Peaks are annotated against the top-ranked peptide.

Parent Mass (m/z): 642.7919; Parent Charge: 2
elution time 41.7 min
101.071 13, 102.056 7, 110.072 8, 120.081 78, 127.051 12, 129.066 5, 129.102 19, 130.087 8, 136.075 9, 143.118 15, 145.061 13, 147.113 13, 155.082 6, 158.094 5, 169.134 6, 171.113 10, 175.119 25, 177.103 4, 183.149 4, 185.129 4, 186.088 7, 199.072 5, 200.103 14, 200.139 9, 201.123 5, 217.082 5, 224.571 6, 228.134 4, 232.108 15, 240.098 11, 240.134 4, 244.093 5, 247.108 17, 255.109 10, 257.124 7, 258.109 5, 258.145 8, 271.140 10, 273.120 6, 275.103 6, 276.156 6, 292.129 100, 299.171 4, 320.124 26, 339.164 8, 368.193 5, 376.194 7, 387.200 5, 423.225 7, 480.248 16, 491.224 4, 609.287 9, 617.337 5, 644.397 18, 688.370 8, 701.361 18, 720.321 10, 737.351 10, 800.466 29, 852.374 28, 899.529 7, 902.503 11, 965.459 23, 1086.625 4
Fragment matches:
- 147.11: y(1) +K
- 276.16: y(2) +E
- 423.23: y(3) +F
- 480.25: y(4) +G
- 609.29: y(5) +E
- 737.35: y(6) +Q
- 852.37: y(7) +D
- 965.46: y(8) +I
- 320.12: b(2) +[Carbamidomethyl]-DF
- 129.10: y(1)-H2O
- 130.09: y(1)-NH3
- 258.15: y(2)-H2O
- 720.32: y(6)-NH3
- 145.06: a(1)
- 292.13: a(2)
- 240.10: internal QE-H2O
- 244.09: internal DQ
- 258.11: internal QE
- 101.07: immonium Q
- 102.06: immonium E
- 120.08: immonium F
Best hit: [Carbamidomethyl]-DFIDQEGFEK
Match confidence: moderate, 65%
Not ruled out: D[Carbamidomethyl]FIDQEGFEK, very weak, 10%
The peaks do not settle the modification site.
Measured neutral mass: 1283.569 Da

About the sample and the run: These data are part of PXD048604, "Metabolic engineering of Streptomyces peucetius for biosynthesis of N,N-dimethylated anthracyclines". The material is from Streptomyces peucetius subsp. caesius. The protein sample was treated with trypsin for digestion. The instrument in this experiment was Q Exactive HF; ions were fragmented by HCD.